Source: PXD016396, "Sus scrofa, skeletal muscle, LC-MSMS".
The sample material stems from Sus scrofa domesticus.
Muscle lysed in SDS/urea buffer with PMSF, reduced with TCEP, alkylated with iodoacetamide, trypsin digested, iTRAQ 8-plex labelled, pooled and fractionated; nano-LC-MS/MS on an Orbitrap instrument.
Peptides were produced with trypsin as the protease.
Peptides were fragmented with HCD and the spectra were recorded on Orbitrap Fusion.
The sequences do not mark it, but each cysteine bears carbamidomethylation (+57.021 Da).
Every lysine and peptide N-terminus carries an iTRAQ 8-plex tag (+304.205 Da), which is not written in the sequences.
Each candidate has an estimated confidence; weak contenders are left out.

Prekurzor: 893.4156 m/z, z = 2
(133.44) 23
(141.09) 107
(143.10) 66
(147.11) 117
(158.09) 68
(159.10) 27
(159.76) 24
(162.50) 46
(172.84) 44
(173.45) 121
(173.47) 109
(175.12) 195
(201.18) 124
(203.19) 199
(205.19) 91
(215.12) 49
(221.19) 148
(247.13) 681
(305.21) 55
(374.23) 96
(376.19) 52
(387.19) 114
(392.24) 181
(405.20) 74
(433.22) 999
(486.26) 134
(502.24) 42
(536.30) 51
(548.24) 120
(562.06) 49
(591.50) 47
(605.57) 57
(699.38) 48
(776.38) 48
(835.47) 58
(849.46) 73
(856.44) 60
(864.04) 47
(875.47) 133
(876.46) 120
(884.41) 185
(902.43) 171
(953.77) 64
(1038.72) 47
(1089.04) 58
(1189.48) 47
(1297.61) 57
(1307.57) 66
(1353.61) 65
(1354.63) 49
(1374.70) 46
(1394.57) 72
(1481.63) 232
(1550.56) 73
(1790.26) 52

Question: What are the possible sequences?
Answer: SSGCSTPSGIDGGSGR - almost certain, 99%

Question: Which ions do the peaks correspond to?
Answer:
| m/z | ion |
|---|---|
| 158.09 | y_1-NH3 |
| 175.12 | y_1 |
| 215.12 | y_2-NH3 |
| 376.19 | y_4 |
| 392.24 | b_1 |
| 433.22 | y_5 |
| 502.24 | y_11++ |
| 536.30 | b_3 |
| 548.24 | y_6 |
| 884.41 | b_6 |
| 902.43 | y_10 |
| 1307.57 | y_14 |
| 1353.61 | b_11 |

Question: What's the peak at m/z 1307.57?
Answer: m/z 1307.57 represents y_14, namely the last 14 residues (GCSTPSGIDGGSGR), charge 1+.